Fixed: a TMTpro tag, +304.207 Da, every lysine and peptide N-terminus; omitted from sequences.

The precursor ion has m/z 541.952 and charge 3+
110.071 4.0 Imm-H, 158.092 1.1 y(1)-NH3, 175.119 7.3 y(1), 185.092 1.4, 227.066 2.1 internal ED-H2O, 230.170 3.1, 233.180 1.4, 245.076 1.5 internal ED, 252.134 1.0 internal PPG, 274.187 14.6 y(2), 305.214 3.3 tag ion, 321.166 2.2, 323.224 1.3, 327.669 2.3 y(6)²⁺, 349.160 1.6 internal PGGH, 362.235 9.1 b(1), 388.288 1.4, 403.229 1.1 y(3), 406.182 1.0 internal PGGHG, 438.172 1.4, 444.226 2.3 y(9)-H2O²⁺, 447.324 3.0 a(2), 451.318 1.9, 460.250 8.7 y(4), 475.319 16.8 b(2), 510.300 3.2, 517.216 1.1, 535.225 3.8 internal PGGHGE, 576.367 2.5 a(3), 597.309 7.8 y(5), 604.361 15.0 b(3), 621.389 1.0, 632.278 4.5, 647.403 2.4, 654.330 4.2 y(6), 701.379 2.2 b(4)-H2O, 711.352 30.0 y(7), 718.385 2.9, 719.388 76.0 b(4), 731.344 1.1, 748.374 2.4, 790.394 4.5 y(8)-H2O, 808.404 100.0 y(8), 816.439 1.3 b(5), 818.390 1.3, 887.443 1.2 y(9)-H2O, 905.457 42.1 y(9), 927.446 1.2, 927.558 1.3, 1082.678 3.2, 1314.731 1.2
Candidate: GLEDPPGGHGEVR
Match probability: 99%
Modifications: only the fixed ones
Theoretical neutral mass: 1622.8337 Da
Matched intensity: 90%
Cleavages seen: 12 of 12
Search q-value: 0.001
Protein match: Acyl-CoA dehydrogenase family member 10 (Acad10, Q8K370)
Protein positions: 876-888
Organism: Mus musculus
Observed mass: 1622.834 Da
Termini: one end was not made by the enzyme
Order taken from the database: none

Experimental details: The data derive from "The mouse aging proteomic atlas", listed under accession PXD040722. Organism: Mus musculus. Sample conditions: strain: C57BL/6J; genotype: wild type; mixed in run: ages 6, 15, 24 and 30 months. Protease for the digest: trypsin. Acquisition instrument: Orbitrap Fusion Lumos.